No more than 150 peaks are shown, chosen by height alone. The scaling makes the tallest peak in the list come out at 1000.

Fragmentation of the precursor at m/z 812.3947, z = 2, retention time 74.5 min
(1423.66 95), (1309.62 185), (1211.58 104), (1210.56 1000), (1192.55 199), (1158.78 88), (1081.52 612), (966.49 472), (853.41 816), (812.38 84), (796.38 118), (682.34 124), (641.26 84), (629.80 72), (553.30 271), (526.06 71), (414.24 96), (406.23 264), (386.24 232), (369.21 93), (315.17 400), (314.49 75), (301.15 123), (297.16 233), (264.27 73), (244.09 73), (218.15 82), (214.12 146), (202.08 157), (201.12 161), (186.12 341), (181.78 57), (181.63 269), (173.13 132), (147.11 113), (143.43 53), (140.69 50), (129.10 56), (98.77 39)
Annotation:
y1-H2O: 129.10
y1: 147.11
a2: 173.13
int(NV-CO): 186.12
b2: 201.12
int(SN): 202.08
int(NV): 214.12
y2: 218.15
int(NE): 244.09
b3-H2O: 297.16
int(SNV): 301.15
b3: 315.17
a4: 386.24
y4: 406.23
b4: 414.24
y5: 553.30
y6: 682.34
y7: 796.38
y8: 853.41
y9: 966.49
y10: 1081.52
y11-H2O: 1192.55
y11: 1210.56
y12: 1309.62
y13: 1423.66
Candidate: LSNVEDLGNEFSTAK
Confidence in the match: 0.99
Modifications: none
Mass error: -2.4 ppm
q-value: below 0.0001
Observed mass: 1622.775 Da
Order not shown by the fragments: L1-S2, S12-T13

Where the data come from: Material from Arabidopsis thaliana was analysed. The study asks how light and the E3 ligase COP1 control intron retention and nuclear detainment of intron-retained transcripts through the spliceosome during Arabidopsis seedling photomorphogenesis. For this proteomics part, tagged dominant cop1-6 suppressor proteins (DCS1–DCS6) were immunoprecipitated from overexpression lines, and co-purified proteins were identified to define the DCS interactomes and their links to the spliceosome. Sample conditions: genotype: DCS2 overexpression (YFP tag); treatment: immunoprecipitation bait DCS2 (YFP tag). Enzyme: trypsin. Fragmentation was carried out by HCD, with Orbitrap Fusion as the instrument.